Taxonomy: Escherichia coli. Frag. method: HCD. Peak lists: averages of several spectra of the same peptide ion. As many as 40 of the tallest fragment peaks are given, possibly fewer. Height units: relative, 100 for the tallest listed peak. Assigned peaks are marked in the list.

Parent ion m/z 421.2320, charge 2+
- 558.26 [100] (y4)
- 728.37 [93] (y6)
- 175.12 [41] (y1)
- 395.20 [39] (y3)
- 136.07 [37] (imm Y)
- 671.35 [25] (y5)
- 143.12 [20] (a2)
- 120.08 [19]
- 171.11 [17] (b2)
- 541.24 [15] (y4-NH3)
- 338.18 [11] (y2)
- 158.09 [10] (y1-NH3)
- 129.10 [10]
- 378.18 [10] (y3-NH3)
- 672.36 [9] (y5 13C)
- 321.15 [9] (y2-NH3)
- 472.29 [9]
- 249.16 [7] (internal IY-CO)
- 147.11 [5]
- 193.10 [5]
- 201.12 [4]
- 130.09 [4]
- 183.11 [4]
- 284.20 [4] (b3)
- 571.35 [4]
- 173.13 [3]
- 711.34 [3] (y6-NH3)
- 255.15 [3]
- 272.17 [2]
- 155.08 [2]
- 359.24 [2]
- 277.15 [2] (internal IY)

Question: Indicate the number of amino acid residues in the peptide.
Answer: Residue count: 7.

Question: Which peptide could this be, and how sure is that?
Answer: LGIYGYR [high]

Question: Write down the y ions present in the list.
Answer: y1, y2, y3, y4, y5 and y6.